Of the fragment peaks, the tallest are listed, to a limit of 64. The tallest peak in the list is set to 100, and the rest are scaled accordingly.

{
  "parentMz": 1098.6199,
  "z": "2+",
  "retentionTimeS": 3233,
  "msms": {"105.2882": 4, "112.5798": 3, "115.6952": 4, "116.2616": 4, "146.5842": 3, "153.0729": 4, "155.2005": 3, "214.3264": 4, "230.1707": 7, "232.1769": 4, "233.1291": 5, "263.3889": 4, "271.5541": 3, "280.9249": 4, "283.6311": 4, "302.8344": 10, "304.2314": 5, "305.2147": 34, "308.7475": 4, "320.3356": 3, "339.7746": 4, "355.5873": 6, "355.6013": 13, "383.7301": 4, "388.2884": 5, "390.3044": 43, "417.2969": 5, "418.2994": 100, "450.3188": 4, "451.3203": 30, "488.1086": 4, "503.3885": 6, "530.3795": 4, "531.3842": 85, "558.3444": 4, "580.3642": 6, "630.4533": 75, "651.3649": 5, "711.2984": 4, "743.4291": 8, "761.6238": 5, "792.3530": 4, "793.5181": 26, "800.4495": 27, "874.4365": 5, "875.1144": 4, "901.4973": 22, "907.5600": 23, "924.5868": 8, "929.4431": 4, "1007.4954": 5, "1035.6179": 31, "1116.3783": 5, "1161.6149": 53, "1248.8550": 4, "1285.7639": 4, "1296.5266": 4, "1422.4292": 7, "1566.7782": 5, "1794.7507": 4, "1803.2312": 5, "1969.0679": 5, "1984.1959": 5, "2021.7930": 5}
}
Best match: [+304.2071]-IIVYNQPYTGYEK[+304.2071], 99%
Monoisotopic mass: 2195.2124 Da
Bonds covered: 11 of 12
Source protein: Carboxypeptidase Q (Cpq, Q9WVJ3)
Position in protein: 168-180
Species: Mus musculus
Neutral mass: 2195.225 Da
Stretches of unproven order: P7-Y8
Ion assignments:
305.2147,whole tag
390.3044,a1
418.2994,b1
451.3203,y1
503.3885,a2
531.3842,b2
580.3642,y2
630.4533,b3
711.2984,int PYTGYE
743.4291,y3
793.5181,b4
800.4495,y4
901.4973,y5
907.5600,b5
1035.6179,b6
1161.6149,y7
1566.7782,y10

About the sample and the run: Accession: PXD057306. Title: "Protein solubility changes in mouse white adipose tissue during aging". The sample derives from Mus musculus. The sample: run type: fraction series; material: white adipose tissue; fraction: basic pH reverse phase fraction 40. Digested with trypsin. MS/MS on Q Exactive HF, fragmentation by HCD.